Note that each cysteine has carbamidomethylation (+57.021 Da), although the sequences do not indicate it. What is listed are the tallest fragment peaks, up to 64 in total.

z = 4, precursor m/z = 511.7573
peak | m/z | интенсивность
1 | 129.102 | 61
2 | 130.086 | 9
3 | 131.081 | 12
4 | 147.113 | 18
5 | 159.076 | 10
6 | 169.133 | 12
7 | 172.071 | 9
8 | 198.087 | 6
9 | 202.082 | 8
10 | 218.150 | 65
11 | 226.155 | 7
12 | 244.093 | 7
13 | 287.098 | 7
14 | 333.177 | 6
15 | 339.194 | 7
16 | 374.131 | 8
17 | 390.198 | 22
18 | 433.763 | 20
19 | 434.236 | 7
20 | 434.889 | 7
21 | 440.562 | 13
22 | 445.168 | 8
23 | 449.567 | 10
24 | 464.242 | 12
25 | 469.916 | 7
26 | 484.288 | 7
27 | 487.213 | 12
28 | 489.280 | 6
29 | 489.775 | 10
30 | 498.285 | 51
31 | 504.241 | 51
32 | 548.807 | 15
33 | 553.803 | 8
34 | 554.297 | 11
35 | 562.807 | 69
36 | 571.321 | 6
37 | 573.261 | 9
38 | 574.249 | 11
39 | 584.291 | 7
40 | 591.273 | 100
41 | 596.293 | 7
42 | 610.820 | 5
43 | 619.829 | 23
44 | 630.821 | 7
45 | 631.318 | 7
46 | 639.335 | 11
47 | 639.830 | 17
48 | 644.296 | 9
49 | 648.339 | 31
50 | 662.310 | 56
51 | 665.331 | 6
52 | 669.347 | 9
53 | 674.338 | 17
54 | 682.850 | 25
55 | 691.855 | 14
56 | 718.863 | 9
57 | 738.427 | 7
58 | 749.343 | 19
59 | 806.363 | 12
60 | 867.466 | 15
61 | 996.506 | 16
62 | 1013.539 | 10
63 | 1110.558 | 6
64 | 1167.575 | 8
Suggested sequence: KPVARVTNEENGSASNGDAK
Confidence: 99%
Also possible: none
Precursor error: +1.0 ppm; Backbone bonds with an ion: 13 of 19; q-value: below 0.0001; Protein match: ATP-binding cassette sub-family F member 2 (LOC113499837, A0A7E5W7J7); Measured neutral mass: 2043.000 Da
Annotation: 129.102 [y(1)-H2O] | 130.086 [y(1)-NH3] | 131.081 [internal SA-CO] | 147.113 [y(1)] | 159.076 [internal SA] | 172.071 [internal NG] | 202.082 [internal SN] | 218.150 [y(2)] | 226.155 [b(2)] | 244.093 [internal NE] | 287.098 [internal NGD] | 333.177 [y(3)] | 374.131 [internal SNGD] | 390.198 [y(4)] | 433.763 [b(8)++] | 487.213 [y(5)-NH3] | 489.280 [b(9)-H2O++] | 489.775 [b(9)-NH3++] | 498.285 [b(9)++] | 504.241 [y(5)] | 553.803 [b(10)-H2O++] | 554.297 [b(10)-NH3++] | 562.807 [b(10)++] | 573.261 [y(6)-H2O] | 574.249 [y(6)-NH3] | 591.273 [y(6)] | 610.820 [b(11)-H2O++] | 619.829 [b(11)++] | 639.335 [b(12)-H2O++] | 639.830 [b(12)-NH3++] | 644.296 [y(7)-H2O] | 648.339 [b(12)++] | 662.310 [y(7)] | 682.850 [b(13)-H2O++] | 691.855 [b(13)++] | 718.863 [b(14)-NH3++] | 749.343 [y(8)] | 806.363 [y(9)]

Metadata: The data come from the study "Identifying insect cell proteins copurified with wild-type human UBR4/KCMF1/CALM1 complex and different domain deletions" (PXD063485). Derived from Trichoplusia ni. Experimental condition: strain: High Five cells; material: purified recombinant human UBR4/KCMF1/CALM1 complex with copurified insect proteins; extract: HisTrap affinity and size-exclusion purification. The peptides result from digestion with trypsin. The instrument in this experiment was Orbitrap Exploris 480; ions were fragmented by HCD.